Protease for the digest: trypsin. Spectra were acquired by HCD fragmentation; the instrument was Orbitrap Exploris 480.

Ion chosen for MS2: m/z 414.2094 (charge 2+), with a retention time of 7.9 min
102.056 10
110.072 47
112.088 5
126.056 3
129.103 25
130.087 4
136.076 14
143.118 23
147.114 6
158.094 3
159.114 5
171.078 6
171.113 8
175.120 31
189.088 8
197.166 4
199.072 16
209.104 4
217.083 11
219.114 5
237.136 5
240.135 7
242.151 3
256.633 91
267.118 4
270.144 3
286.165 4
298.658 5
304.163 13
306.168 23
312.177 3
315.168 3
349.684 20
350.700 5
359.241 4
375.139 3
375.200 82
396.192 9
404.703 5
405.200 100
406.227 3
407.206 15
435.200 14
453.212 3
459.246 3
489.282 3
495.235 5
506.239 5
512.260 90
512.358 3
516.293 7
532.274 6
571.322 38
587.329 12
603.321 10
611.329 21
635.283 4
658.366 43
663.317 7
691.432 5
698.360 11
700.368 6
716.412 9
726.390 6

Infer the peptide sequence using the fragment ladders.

Precursor neutral mass is 826.404 Da (m/z 414.2094, charge state 2+).

From the C-terminus, the y series, with water plus one proton (19.018) as its origin:
y1 175.120: +156.102 = R
y2 304.163: +129.043 = E
y3 375.200: +71.037 = A
y4 512.260: +137.060 = H
y5 611.329: +99.069 = V
y6 698.360: +87.031 = S
From the end of the y ladder to the whole peptide (MH+): 129.05 = E

Starting from a proton (1.007), the b series reads from the N-terminus:
b2 217.083: +216.076 = possibly C + L/I, or D + T, or E + S
b4 453.212: +236.129 = possibly H + V
Last b ion to MH+ minus water: 356.19 = a gap, not read here

Peptide match ESVHAER; calc. mass 826.393 Da.

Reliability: very high
Fragment annotation:
405.20	precursor-H2O²⁺
256.63	y4²⁺
512.26	y4
375.20	y3
110.07	imm H
175.12	y1
306.17	y5²⁺
611.33	y5
349.68	y6²⁺
199.07	b2-H2O
435.20	b4-H2O
304.16	y2
698.36	y6
217.08	b2
102.06	a1
189.09	a2
495.24	y4-NH3
506.24	b5-H2O
237.14	int(VH)
112.09	imm R-NH3
209.10	int(HA)
635.28	b6-H2O
453.21	b4
158.09	y1-NH3